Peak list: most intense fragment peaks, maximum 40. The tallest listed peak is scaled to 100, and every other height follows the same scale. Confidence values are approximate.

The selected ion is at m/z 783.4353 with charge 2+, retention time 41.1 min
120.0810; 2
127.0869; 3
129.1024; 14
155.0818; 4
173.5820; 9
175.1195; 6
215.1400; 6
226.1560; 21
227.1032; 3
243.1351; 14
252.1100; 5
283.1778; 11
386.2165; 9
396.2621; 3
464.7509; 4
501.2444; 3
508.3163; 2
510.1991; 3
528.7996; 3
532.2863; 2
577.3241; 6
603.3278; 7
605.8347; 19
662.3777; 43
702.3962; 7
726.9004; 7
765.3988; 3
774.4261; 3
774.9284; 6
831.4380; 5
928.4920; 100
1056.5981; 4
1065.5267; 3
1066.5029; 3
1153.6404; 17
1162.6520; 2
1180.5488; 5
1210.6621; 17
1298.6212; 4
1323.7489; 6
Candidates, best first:
1. LELGPKPEVAQQTR: 0.99
Mods: none; Calculated mass: 1564.8573 Da; Matched intensity: 85%; Bond coverage: 12 of 13; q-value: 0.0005; Protein match: Coatomer subunit alpha (Copa, Q8CIE6); Protein positions: 1129-1142; Species: Mus musculus; Termini: one end was not made by the enzyme; Order not shown by the fragments: Q12-T13
Fragment assignments: 928.4920: y8+ | 662.3777: y12++ | 226.1560: internal PK | 605.8347: y11++ | 1210.6621: y11+ | 1153.6404: y10+ | 243.1351: b2+ | 283.1778: internal GPK | 386.2165: y3-H2O+ | 702.3962: y6+ | 726.9004: y13++ | 603.3278: y5+ | 577.3241: y10++ | 774.9284: precursor-NH3++ | 1323.7489: y12+ | 215.1400: a2+ | 175.1195: y1+ | 831.4380: y7+ | 464.7509: y8++ | 155.0818: internal GP | 1056.5981: y9+ | 396.2621: internal LGPK | 127.0869: internal GP-CO | 227.1032: internal PE | 528.7996: y9++ | 1162.6520: b11+ | 532.2863: y4+

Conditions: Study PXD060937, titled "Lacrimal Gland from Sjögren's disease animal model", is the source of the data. Taxonomy: Mus musculus. Proteins were digested with trypsin. Spectra were acquired by HCD fragmentation; the instrument was Orbitrap Fusion ETD.